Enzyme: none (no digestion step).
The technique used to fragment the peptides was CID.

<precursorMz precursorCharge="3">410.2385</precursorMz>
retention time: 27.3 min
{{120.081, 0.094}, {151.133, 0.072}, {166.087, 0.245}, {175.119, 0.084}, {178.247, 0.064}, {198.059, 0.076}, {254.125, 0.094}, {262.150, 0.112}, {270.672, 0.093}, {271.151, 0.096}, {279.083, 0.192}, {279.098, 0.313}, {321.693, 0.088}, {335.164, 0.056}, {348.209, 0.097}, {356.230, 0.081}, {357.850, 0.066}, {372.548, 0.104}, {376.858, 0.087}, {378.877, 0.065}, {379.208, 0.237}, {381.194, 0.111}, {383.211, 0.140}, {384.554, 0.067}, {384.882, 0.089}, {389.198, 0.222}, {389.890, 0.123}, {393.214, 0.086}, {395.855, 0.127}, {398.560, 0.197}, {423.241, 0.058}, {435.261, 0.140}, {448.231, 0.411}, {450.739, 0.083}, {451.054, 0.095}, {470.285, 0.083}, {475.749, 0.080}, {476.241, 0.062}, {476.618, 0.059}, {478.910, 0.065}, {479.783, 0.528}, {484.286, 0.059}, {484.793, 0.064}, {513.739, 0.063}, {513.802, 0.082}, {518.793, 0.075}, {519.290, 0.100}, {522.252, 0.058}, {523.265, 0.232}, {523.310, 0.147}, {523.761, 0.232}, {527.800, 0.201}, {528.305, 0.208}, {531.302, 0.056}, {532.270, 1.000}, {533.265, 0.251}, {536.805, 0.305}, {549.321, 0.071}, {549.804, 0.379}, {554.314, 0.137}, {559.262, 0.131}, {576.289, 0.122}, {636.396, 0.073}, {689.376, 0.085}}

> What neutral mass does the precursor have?
Take the m/z, subtract 1.00728, multiply what remains by 3, and you get 1227.694 Da.

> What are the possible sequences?
NRIRLQWSR, probability 99%

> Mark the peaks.
y1+: 175.119
y2+: 262.150
y3+: 448.231
y4+: 576.289
y5+: 689.376
y6++: 423.241
y7++: 479.783
b2+: 271.151
b4++: 270.672
b7++: 484.286
b8++: 527.800
y4-NH3+: 559.262
y8-NH3++: 549.321
b2-NH3+: 254.125
b4-NH3+: 523.310
b5-NH3+: 636.396
b8-H2O++: 518.793
b8-NH3++: 519.290
b8++ isotope: 528.305

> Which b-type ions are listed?
b2, b4, b7 and b8.